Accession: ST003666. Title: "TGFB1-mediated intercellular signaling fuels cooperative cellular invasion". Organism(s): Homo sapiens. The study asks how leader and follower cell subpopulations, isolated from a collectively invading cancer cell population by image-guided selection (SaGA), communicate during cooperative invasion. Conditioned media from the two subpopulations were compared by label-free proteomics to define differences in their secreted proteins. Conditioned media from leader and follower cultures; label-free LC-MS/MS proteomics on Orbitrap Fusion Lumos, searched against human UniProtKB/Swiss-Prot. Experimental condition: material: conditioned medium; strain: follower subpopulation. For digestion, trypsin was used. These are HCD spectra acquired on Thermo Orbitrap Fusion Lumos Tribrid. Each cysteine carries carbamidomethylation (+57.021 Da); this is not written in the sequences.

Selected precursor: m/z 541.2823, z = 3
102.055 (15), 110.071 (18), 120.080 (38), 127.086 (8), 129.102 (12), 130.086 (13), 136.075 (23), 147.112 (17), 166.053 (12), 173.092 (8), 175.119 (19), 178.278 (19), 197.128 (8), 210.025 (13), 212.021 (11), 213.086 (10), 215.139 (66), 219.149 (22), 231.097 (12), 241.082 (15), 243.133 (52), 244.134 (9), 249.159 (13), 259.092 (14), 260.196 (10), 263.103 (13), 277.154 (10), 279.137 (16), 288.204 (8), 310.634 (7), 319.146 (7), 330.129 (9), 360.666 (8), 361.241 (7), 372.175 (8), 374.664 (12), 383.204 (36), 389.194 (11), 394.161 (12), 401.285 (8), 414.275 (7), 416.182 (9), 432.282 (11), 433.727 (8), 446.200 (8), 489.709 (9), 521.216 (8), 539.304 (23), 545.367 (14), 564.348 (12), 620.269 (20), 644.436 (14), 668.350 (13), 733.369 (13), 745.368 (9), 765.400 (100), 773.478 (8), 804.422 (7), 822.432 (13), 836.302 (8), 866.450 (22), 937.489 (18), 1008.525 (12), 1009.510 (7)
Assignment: PGPHCAQTEVIATLK
Confidence: confident, 99%
Mods: only the fixed ones; Formula: C70H116N20O22S; Matched intensity: 20%; Bond coverage: 10 of 14; Observed mass: 1620.825 Da; Order taken from the database: P1-H4, C5-A6
Peak assignments:
m/z 102.055: Imm-E
m/z 110.071: Imm-H
m/z 127.086: a2
m/z 129.102: y1-H2O
m/z 130.086: y1-NH3
m/z 147.112: y1
m/z 260.196: y2
m/z 310.634: b6^2
m/z 361.241: y3
m/z 374.664: b7^2
m/z 389.194: b4
m/z 414.275: y4-H2O
m/z 416.182: b8-H2O^2
m/z 432.282: y4
m/z 489.709: b9^2
m/z 545.367: y5
m/z 644.436: y6
m/z 773.478: y7